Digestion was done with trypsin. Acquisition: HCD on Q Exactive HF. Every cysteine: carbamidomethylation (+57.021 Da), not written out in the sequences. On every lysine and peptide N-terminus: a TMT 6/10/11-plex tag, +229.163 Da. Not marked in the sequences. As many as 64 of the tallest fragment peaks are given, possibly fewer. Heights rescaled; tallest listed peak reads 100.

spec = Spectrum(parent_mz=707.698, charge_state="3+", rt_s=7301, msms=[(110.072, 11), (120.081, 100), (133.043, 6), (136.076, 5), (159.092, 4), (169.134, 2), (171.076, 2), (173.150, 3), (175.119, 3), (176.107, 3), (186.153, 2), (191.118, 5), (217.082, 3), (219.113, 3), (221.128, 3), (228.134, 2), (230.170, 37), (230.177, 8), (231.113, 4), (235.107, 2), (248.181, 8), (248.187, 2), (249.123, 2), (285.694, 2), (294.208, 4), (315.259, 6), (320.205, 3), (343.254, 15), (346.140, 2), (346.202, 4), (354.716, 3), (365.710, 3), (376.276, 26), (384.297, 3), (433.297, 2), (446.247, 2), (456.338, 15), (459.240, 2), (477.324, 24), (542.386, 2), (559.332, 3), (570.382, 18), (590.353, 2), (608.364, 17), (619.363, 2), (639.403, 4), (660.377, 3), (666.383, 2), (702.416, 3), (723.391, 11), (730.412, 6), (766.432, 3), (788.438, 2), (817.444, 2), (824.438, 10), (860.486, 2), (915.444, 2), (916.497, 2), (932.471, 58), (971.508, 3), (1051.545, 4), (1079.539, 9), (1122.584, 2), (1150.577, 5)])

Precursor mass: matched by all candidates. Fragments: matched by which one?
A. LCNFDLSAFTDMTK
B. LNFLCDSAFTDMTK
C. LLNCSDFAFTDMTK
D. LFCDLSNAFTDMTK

Select C (LLNCSDFAFTDMTK).

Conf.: very high
Assignments: immonium F (120.08), immonium C(cam) (133.04), internal FA-CO (191.12), internal TD (217.08), internal FA (219.11), internal FT-CO (221.13), internal LN (228.13), intact tag (230.17), internal FT-H2O (231.11), internal FT (249.12), a1 (315.26), b1 (343.25), y1 (376.28), b2 (456.34), y2 (477.32), a3 (542.39), b3 (570.38), y3-H2O (590.35), y3 (608.36), a4 (702.42), y4 (723.39), b4 (730.41), b5 (817.44), y5 (824.44), b6-NH3 (915.44), b6 (932.47), y6 (971.51), a7 (1051.55), b7 (1079.54), a8 (1122.58), b8 (1150.58)